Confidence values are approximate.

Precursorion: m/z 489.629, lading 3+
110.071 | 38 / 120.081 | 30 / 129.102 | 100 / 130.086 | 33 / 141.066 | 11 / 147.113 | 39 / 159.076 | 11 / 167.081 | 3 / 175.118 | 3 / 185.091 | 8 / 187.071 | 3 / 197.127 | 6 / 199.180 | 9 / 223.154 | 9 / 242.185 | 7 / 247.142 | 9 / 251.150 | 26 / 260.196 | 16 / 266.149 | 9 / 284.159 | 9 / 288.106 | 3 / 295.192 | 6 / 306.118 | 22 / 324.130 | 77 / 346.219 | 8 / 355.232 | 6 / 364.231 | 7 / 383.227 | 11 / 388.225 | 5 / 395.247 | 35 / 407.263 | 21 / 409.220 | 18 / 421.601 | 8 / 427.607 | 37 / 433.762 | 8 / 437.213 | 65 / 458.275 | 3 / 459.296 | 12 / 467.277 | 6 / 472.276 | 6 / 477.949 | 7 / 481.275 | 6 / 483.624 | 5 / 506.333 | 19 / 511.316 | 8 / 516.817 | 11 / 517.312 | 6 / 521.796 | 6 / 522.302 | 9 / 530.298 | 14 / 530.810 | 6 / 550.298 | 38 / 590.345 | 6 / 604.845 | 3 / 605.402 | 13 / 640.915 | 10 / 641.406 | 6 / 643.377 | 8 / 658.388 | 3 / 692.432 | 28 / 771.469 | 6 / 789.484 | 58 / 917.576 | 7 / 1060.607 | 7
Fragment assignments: {"147.113": "y1 +K", "260.196": "y2 +L", "407.263": "y3 +F", "506.333": "y4 +V", "605.402": "y5 +V", "692.432": "y6 +S", "789.484": "y7 +P", "395.247": "y7^2+", "917.576": "y8 +K", "459.296": "y8^2+", "427.607": "y11^3+ +HLI", "187.071": "b2 +GQ(deam)", "324.130": "b3 +H", "437.213": "b4 +L", "550.298": "b5 +I", "388.225": "b7^2+ +KP", "481.275": "b9^2+ +SV", "1060.607": "b10 +V", "530.810": "b10^2+", "129.102": "y1-H2O", "130.086": "y1-NH3", "242.185": "y2-H2O", "771.469": "y7-H2O", "306.118": "b3-H2O", "472.276": "b9-H2O^2+", "522.302": "b10-NH3^2+", "159.076": "a2", "409.220": "a4", "483.624": "p-H2O^3+", "167.081": "int(PS-H2O)", "185.091": "int(PS)", "223.154": "int(HL-CO)", "247.142": "int(VF)", "251.150": "int(HL)", "266.149": "int(PSV-H2O)", "284.159": "int(PSV)", "364.231": "int(HLI)", "383.227": "int(PSVV)", "530.298": "int(PSVVF)", "643.377": "int(PSVVFL)", "110.071": "immonium H", "120.081": "immonium F"}
Match: GQ(deam)HLIKPSVVFLK - 99%
Molecular formula: C70H115N17O17
Calculated mass: 1465.8657 Da
Explained intensity: 86%
Backbone bonds with an ion: 11 of 12
Protein: Bis(5'-adenosyl)-triphosphatase (FHIT, P49789)
Protein positions: 6-18
Neutral mass: 1465.865 Da

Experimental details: Derived from Homo sapiens. Fragmentation by HCD.